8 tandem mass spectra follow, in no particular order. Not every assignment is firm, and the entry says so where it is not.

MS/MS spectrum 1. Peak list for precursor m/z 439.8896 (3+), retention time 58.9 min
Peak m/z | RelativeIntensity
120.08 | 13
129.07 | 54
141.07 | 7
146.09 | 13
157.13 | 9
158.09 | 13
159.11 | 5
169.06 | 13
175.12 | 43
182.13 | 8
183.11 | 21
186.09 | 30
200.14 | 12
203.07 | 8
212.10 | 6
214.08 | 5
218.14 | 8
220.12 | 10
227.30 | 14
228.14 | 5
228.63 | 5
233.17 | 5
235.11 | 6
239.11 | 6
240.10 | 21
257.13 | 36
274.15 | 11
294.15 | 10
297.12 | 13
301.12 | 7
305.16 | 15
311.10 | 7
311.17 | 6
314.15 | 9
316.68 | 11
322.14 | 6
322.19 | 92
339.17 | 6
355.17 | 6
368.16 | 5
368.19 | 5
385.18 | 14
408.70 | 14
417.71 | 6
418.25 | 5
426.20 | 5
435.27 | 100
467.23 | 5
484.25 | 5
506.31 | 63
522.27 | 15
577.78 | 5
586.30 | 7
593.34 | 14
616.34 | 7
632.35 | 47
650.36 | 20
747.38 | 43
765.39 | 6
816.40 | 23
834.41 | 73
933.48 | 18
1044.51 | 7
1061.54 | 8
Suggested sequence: unassigned

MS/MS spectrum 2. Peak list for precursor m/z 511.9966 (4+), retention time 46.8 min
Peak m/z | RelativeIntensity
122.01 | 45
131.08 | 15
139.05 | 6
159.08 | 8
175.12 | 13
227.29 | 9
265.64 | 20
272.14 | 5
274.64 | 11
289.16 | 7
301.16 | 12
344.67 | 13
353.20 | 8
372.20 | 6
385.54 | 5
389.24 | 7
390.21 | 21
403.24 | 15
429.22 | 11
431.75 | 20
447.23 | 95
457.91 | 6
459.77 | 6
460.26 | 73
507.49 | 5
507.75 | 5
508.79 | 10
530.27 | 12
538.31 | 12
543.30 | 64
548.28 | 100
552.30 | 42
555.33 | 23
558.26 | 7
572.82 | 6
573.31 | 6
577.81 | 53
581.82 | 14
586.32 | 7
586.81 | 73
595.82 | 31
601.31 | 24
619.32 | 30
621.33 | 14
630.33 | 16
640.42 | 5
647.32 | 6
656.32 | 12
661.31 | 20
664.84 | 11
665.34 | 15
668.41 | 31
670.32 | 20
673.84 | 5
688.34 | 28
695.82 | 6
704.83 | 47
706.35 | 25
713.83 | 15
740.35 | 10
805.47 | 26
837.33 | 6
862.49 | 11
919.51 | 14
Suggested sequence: RVLGQ[Deamidated]LHGGPSSC[Methylthio]SATGTNR
Conf.: 95%
Also possible: -
Monoisotopic mass: 2043.9578 Da
Identified fragments:
131.08  internal-SA-CO
159.08  internal-SA
175.12  y1
265.64  y5-H2O²⁺
272.14  y2-NH3
274.64  y5²⁺
289.16  y2
301.16  y6-H2O²⁺
344.67  y7-H2O²⁺
372.20  y3-H2O
390.21  y3
403.24  b7²⁺
429.22  y4-H2O
431.75  b8²⁺
447.23  y4
460.26  b9²⁺
507.49  precursor-H2O⁴⁺
507.75  precursor-NH3⁴⁺
508.79  b10²⁺
530.27  y5-H2O
538.31  b5-NH3
543.30  b11-H2O²⁺
548.28  y5
552.30  b11²⁺
555.33  b5
586.81  b12-H2O²⁺
595.82  b12²⁺
601.31  y6-H2O
619.32  y6
640.42  a6
661.31  b13-H2O²⁺
668.41  b6
670.32  b13²⁺
688.34  y7-H2O
704.83  b14-H2O²⁺
706.35  y7
713.83  b14²⁺
740.35  b15-H2O²⁺
805.47  b7
837.33  y8-H2O
862.49  b8
919.51  b9

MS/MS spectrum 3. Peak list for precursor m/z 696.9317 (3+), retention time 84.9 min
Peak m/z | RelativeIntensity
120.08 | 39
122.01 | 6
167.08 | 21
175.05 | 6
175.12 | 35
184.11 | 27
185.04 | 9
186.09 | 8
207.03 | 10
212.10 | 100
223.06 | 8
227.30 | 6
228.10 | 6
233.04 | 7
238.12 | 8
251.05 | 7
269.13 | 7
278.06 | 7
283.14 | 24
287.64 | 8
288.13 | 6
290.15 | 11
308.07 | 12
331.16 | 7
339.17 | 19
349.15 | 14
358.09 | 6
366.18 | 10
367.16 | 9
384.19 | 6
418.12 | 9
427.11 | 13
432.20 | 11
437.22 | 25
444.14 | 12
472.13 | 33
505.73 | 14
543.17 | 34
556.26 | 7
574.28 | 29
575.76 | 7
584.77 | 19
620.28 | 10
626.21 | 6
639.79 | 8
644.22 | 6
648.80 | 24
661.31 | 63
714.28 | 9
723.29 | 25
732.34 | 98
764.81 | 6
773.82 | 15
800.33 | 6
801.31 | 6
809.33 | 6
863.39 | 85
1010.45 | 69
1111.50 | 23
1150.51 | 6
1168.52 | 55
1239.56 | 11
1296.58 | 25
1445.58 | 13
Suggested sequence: [Glu->pyro-Glu]-EC[Methylthio]PNATC[Methylthio]GAGTFMASHFDR
Conf.: 75%
Also possible: -
Identified fragments:
120.08  imm. F
175.12  y1
184.11  internal-PN-CO
186.09  internal-NA
207.03  internal-C[Methylthio]G
212.10  internal-PN
223.06  internal-TC[Methylthio]-CO
233.04  a2
251.05  internal-TC[Methylthio]
278.06  internal-C[Methylthio]GA
283.14  internal-PNA
287.64  y4²⁺
290.15  y2
308.07  internal-TC[Methylthio]G
331.16  y5²⁺
358.09  b3
384.19  internal-PNAT
432.20  y7²⁺
437.22  y3
444.14  a4
472.13  b4
505.73  y8²⁺
543.17  b5
556.26  y9²⁺
574.28  y4
575.76  y10-H2O²⁺
584.77  y10²⁺
620.28  y11²⁺
626.21  b6-H2O
639.79  y12-H2O²⁺
644.22  b6
648.80  y12²⁺
661.31  y5
714.28  y13-H2O²⁺
723.29  y13²⁺
732.34  y6
764.81  y14-H2O²⁺
773.82  y14²⁺
800.33  y15-H2O²⁺
809.33  y15²⁺
863.39  y7
1010.45  y8
1111.50  y9
1150.51  y10-H2O
1168.52  y10
1239.56  y11
1296.58  y12
1445.58  y13

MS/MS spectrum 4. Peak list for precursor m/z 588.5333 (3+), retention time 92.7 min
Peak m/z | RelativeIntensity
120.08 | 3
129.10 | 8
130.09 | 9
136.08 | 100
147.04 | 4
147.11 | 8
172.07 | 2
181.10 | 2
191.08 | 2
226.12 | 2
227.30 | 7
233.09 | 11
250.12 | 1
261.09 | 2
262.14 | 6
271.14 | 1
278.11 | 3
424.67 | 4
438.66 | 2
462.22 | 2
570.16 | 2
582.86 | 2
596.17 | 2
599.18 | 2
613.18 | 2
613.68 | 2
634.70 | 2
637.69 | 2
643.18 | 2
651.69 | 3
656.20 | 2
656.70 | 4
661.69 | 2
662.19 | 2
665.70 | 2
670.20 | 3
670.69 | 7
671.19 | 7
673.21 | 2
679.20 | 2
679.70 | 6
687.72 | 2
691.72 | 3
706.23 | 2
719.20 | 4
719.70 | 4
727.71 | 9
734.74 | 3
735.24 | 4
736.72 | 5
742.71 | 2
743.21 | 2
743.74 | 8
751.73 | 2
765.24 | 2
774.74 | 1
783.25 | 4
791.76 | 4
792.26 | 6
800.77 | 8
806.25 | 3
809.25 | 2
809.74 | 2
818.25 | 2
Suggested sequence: YNGVFQEC[Methylthio]C[Methylthio]QAEDK + a calcium ion in place of two protons (+37.947 Da) (site open)
Conf.: 40%
Also possible: -
Identified fragments:
120.08  imm. F
129.10  y1-H2O
130.09  y1-NH3
136.08  imm. Y
147.11  y1
172.07  internal-NG
250.12  a2
261.09  b2-NH3
262.14  y2
271.14  internal-NGV
278.11  b2
462.22  y4
582.86  precursor-NH3³⁺
656.70  y10-H2O²⁺
665.70  y10²⁺
706.23  y11-H2O²⁺
734.74  y12-H2O²⁺
735.24  y12-H2O²⁺ iso1
743.74  y12²⁺
791.76  y13-H2O²⁺
792.26  y13-NH3²⁺
800.77  y13²⁺

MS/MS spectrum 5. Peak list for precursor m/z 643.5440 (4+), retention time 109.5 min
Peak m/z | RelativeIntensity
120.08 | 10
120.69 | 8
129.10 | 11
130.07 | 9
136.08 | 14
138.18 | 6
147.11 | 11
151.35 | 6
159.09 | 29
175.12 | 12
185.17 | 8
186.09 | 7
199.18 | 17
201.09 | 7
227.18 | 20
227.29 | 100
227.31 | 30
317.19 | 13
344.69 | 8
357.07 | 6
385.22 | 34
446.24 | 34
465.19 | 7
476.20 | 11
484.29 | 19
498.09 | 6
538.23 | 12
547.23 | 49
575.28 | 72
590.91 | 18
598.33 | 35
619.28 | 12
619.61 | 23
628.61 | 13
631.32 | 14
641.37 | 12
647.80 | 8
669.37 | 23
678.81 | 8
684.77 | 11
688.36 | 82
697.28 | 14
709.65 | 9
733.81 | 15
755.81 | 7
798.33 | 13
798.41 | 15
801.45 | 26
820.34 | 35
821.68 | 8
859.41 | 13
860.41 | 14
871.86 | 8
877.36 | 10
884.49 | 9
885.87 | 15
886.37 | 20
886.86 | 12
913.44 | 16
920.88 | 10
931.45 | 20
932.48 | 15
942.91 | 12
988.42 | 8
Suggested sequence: RVEVNAEDEETTVEMILEEAAR + a calcium ion in place of two protons (+37.947 Da) (site open)
Conf.: 90%
Also possible: -
Identified fragments:
120.08  b2-NH3²⁺
175.12  y1
186.09  internal-NA
199.18  internal-IL-CO
201.09  internal-AE
227.18  internal-IL
317.19  y3
344.69  y6²⁺
385.22  b3
446.24  y4
484.29  b4
575.28  y5
598.33  b5
631.32  y11²⁺
641.37  a6
669.37  b6
688.36  y6
697.28  b12-H2O²⁺
755.81  b13²⁺
798.41  b7
801.45  y7
820.34  b14²⁺
885.87  b15²⁺
886.37  b15²⁺ iso1
913.44  b8
932.48  y8
942.91  y16-H2O²⁺

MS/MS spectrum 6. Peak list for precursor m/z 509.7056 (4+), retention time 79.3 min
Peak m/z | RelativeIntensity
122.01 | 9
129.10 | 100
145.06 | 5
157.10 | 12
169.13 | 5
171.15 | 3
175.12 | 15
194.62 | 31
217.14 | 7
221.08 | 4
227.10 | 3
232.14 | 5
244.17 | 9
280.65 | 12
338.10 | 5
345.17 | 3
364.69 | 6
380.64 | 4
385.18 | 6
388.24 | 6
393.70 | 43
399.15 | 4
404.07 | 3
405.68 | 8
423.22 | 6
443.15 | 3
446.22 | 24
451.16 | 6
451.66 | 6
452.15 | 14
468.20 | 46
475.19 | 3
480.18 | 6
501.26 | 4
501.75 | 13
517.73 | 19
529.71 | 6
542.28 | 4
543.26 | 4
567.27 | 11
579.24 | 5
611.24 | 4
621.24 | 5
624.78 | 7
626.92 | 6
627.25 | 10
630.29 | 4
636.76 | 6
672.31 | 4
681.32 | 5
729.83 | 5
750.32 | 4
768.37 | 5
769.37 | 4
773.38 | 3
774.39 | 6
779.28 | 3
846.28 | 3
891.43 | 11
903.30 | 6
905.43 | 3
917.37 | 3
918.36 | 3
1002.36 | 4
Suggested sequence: GVSGSC[Methylthio]NIDVVC[Methylthio]PEGDGRR and an aluminium ion in place of three protons (+23.958 Da), position not fixed by the fragments
Conf.: 90%
Also possible: -
Identified fragments:
129.10  a2
145.06  internal-SG
157.10  b2
175.12  y1
194.62  y3²⁺
227.10  internal-PE
280.65  y5²⁺
345.17  y6²⁺
385.18  y7-NH3²⁺
388.24  y3
393.70  y7²⁺
399.15  internal-PEGD
468.20  y8²⁺
517.73  y9²⁺
542.28  y5-H2O
543.26  y5-NH3
567.27  y10²⁺
627.25  y17³⁺
636.76  y11²⁺
672.31  y6-NH3
750.32  y13²⁺
768.37  y7-H2O
769.37  y7-NH3
903.30  b9
917.37  y8-H2O
918.36  y8-NH3
1002.36  b10

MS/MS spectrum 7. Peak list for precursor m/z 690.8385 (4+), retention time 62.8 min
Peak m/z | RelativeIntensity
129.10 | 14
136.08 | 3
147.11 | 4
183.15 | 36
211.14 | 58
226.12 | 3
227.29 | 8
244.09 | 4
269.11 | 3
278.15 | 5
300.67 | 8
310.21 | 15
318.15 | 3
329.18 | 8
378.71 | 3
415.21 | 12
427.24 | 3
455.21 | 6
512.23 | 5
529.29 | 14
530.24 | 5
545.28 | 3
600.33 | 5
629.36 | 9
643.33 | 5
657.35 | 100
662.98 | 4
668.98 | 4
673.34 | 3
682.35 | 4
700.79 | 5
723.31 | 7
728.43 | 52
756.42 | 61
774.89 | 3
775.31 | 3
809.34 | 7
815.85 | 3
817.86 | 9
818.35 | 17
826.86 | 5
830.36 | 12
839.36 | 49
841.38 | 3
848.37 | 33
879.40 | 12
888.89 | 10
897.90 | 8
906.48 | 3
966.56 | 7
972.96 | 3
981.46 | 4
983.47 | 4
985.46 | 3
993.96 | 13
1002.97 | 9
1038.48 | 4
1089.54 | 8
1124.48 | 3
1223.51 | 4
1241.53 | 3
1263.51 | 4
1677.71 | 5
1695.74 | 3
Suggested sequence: RIMGAAGVPLVP[Oxidation]GYHGH[Oxidation]EQDIDHMK
Conf.: 15%
Also possible: RIMGAAGVPLVP[Oxidation]GYH[Oxidation]GHEQDIDHMK - 15%; RIMGAAGVPLVPGYH[Oxidation]GH[Oxidation]EQDIDHMK - 10%
Same sequence; the site is what is uncertain.
Identified fragments, taking the likeliest candidate:
129.10  y1-H2O
136.08  imm. Y
147.11  y1
183.15  internal-PL-CO
211.14  internal-PL
244.09  internal-QD
269.11  internal-HM
278.15  y2
300.67  b6²⁺
310.21  internal-VPL
329.18  b7²⁺
378.71  b8²⁺
415.21  y3
427.24  b9²⁺
512.23  y4-H2O
529.29  b5
530.24  y4
600.33  b6
629.36  a7
643.33  y5
657.35  b7
668.98  y17³⁺
728.43  a8
756.42  b8
839.36  y14-H2O²⁺
848.37  y14²⁺
888.89  y15-H2O²⁺
897.90  y15²⁺
966.56  b10
993.96  y17-H2O²⁺
1002.97  y17²⁺
1677.71  y14-H2O
1695.74  y14

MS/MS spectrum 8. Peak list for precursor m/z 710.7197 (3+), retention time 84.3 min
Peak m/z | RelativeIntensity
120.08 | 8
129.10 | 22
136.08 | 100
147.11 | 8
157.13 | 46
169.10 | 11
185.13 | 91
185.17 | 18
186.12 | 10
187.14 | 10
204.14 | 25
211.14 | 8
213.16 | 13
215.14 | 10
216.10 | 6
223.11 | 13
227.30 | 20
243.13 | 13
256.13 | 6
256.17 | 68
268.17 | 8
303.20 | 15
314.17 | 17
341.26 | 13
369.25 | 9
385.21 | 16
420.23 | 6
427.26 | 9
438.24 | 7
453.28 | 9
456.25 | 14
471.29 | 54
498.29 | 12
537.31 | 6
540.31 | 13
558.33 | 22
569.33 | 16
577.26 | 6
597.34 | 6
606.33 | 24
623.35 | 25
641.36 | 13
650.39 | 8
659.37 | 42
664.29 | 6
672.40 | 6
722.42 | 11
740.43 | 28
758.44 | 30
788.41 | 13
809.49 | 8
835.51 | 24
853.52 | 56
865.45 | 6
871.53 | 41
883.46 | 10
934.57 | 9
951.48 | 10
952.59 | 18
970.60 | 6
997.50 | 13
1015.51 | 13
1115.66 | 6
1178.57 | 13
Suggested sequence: unassigned

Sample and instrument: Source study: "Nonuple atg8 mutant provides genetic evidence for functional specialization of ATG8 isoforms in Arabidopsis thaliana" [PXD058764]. The sample material stems from Arabidopsis thaliana. The sample: strain: Col-0; material: seedlings, 7-day-old; extract: streptavidin pull-down of biotinylated proteins, on-bead trypsin digest. Protease for the digest: trypsin. The measurements used Orbitrap Exploris 480 as the mass spectrometer and HCD for fragmentation.